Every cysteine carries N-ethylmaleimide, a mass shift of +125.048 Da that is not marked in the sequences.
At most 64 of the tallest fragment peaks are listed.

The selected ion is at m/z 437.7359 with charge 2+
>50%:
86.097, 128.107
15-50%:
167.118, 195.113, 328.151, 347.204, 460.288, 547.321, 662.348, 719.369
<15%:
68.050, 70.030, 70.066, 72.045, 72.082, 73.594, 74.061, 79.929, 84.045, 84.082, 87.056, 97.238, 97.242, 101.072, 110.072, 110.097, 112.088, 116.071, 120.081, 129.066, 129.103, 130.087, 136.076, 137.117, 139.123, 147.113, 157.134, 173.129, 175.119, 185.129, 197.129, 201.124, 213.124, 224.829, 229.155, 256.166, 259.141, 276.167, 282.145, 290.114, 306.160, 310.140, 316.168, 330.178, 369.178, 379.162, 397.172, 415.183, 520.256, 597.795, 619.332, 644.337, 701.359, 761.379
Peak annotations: 175.119 y1, 276.167 y2, 347.204 y3, 460.288 y4, 547.321 y5, 662.348 y6, 719.369 y7, 213.124 b2, 328.151 b3, 415.183 b4, 259.141 y2-NH3, 330.178 y3-NH3, 644.337 y6-H2O, 701.359 y7-H2O, 195.113 b2-H2O, 310.140 b3-H2O, 397.172 b4-H2O, 128.107 a1, 185.129 a2, 173.129 internal SI-CO, 201.124 internal SI, 74.061 imm T, 86.097 imm L/I, 112.088 imm R-NH3
Call: (+42.01)-LGDSIATR, 0.85; none of these, 0.15
Modifications: acetylation on the N-terminus
Error: +1.9 ppm
Intensity explained: 75%
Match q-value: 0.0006
Organism: Drosophila melanogaster
Measured neutral mass: 873.457 Da
Residues whose order the peaks leave open: none

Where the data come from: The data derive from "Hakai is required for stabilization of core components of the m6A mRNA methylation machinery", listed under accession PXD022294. Organism of origin: Drosophila melanogaster. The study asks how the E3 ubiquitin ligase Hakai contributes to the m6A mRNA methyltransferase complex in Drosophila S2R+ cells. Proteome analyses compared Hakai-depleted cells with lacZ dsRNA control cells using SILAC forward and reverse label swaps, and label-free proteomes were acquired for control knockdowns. Recorded for this sample: strain: S2R+; material: cells; silac mix: Hakai knockdown (heavy) vs lacZ control knockdown (light), forward. The protease used was trypsin. Instrument and fragmentation method: Q Exactive Plus, HCD.